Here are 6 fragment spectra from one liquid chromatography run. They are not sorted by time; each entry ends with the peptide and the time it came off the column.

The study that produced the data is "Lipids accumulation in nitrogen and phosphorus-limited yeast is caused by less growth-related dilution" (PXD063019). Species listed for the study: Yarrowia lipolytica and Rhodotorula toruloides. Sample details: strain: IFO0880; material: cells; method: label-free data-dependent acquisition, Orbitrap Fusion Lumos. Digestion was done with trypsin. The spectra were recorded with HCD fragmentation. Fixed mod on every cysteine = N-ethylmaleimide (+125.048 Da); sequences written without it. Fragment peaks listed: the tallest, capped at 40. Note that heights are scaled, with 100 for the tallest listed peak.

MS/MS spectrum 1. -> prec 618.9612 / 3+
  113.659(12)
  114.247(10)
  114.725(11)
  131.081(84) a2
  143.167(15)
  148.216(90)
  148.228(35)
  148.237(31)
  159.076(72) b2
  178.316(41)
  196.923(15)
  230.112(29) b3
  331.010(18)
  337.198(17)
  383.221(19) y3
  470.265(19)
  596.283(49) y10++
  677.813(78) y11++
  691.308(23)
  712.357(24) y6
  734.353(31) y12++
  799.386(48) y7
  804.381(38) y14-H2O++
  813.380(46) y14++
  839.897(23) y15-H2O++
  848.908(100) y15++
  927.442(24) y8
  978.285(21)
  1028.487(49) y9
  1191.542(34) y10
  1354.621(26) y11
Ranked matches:
1. SAAGTLYYTQSNSQHAR (0.99)
Eluted at 28.2 min

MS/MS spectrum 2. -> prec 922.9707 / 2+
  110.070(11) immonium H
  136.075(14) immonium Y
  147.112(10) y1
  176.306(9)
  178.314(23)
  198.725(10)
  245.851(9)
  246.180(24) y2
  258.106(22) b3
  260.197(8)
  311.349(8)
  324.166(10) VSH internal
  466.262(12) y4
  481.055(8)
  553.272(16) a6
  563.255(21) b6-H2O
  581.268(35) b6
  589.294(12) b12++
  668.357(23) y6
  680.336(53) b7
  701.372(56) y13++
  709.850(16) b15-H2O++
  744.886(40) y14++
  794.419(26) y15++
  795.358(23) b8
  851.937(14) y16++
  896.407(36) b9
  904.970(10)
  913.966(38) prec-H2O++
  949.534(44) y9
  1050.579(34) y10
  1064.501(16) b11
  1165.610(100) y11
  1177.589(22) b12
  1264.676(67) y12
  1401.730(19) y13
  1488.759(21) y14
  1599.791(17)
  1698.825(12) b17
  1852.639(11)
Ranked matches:
1. AADVSHVDTPAITTGYVK (0.99)
Eluted at 55.4 min

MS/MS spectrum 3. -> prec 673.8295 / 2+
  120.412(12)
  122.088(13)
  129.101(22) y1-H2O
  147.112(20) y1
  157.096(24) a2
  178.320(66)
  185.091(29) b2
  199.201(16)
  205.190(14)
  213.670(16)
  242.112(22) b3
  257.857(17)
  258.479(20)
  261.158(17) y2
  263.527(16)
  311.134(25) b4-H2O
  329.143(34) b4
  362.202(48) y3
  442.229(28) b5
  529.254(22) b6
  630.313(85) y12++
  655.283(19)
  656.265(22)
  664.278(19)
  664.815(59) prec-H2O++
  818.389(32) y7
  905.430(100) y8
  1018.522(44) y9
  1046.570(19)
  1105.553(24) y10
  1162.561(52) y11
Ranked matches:
1. SPGSLSNDQVTNK (0.99)
Eluted at 37.7 min

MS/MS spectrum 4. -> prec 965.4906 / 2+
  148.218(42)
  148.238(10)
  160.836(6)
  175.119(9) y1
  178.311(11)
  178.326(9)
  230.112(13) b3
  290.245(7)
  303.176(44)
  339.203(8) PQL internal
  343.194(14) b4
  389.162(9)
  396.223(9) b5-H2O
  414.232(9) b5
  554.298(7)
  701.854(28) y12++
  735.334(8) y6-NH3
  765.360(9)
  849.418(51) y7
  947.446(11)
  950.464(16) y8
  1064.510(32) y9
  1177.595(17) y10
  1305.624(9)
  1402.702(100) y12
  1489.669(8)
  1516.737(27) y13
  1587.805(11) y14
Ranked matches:
1. SAALANPQLNTPAYNQTR (0.99)
Eluted at 46.8 min

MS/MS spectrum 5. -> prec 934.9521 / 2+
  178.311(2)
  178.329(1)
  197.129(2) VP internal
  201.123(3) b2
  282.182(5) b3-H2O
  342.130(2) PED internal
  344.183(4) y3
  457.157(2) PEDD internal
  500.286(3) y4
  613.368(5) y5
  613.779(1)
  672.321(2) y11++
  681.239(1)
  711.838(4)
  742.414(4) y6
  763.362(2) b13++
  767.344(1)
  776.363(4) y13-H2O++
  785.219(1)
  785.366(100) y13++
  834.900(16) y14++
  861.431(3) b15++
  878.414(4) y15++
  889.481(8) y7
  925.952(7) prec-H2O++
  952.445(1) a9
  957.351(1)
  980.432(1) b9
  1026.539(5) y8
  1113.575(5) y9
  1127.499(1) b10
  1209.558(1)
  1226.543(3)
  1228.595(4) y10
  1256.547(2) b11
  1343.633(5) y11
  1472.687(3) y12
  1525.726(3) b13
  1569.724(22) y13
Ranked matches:
1. LSVPEDDSHFELRPVE (0.99)
Eluted at 66.9 min

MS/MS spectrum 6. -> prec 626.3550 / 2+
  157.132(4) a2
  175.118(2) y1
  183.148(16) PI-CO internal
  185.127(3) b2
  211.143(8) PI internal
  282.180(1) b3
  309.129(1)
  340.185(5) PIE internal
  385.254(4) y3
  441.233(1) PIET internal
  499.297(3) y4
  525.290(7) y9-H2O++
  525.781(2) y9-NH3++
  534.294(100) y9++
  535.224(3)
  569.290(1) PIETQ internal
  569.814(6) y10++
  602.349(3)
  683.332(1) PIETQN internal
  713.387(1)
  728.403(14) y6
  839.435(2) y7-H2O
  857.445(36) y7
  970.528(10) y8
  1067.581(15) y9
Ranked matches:
1. LAPIETQNPIR (0.99)
Eluted at 47.5 min